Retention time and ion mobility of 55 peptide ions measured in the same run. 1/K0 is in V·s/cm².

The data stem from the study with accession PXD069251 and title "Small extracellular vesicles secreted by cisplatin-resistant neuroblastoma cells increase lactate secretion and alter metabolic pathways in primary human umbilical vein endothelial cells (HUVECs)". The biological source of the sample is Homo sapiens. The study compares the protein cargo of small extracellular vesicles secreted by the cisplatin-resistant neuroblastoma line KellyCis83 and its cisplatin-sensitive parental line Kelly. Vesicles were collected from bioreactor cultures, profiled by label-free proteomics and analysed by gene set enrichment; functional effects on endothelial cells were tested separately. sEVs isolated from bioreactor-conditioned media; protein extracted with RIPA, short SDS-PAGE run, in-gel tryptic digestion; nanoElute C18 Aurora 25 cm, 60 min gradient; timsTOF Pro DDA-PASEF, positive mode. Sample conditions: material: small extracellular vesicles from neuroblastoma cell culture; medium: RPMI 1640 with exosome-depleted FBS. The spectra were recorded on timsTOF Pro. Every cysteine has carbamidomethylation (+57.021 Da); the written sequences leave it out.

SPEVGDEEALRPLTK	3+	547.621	24.0	0.820
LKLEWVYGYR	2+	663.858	35.2	0.964
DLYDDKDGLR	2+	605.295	18.8	0.913
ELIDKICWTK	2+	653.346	29.9	0.959
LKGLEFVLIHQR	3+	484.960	31.7	0.797
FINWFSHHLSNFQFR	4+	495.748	41.4	0.793
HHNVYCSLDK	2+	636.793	9.5	0.930
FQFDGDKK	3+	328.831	12.4	0.673
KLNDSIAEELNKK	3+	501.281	18.3	0.807
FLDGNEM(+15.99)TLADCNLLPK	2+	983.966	40.7	1.149
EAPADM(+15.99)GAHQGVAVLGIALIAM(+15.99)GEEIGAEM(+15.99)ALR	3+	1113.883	56.4	1.288
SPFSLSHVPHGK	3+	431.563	23.1	0.752
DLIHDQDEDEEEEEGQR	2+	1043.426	18.4	1.113
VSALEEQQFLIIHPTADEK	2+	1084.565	37.4	1.232
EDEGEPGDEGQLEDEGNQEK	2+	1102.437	17.2	1.119
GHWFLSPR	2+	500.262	24.8	0.861
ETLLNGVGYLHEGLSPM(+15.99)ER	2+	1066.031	36.6	1.216
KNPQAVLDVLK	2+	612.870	26.6	0.929
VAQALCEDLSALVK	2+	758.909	42.4	1.036
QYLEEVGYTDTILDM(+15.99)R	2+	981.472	40.2	1.147
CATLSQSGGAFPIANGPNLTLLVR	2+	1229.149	50.8	1.303
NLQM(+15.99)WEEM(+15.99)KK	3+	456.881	14.4	0.737
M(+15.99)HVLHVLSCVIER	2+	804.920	26.4	1.093
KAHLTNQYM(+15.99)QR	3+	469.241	8.9	0.765
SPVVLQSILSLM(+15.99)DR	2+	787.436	48.3	1.039
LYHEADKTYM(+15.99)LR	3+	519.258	13.9	0.826
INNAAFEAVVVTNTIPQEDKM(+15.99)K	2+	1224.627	35.4	1.348
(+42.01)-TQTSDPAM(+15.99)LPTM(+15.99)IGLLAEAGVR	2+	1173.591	51.1	1.262
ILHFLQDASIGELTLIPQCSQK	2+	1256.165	49.3	1.325
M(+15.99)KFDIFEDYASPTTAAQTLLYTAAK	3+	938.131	52.4	1.019
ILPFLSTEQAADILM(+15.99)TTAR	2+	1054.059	53.8	1.277
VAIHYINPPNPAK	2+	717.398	22.6	0.997
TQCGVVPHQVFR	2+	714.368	19.1	1.002
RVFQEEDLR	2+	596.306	15.9	0.903
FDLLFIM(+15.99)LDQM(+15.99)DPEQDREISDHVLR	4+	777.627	49.4	0.962
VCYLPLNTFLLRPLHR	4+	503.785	45.7	0.793
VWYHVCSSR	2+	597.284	15.5	0.908
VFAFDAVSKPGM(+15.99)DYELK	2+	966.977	34.7	1.192
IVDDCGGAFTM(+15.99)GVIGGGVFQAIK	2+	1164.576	48.0	1.247
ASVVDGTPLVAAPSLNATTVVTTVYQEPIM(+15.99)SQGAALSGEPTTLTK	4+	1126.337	52.7	1.280
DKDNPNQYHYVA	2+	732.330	14.6	0.971
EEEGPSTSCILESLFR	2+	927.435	52.4	1.101
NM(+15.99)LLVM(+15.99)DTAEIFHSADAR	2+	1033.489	38.1	1.259
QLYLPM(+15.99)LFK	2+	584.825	45.5	0.905
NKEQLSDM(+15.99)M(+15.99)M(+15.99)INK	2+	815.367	10.4	1.014
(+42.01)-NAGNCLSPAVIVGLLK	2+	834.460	56.6	1.052
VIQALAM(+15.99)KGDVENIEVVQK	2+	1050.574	29.2	1.233
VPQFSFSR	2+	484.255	27.3	0.804
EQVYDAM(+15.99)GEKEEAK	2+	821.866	10.4	1.080
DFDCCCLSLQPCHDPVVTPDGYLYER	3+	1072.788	42.4	1.040
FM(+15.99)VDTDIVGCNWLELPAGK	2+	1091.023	52.1	1.200
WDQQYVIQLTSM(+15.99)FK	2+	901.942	47.7	1.109
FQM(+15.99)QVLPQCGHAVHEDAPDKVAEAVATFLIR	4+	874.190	47.8	1.081
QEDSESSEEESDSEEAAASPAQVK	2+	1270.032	17.5	1.191
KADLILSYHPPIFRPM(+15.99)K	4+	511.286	30.7	0.831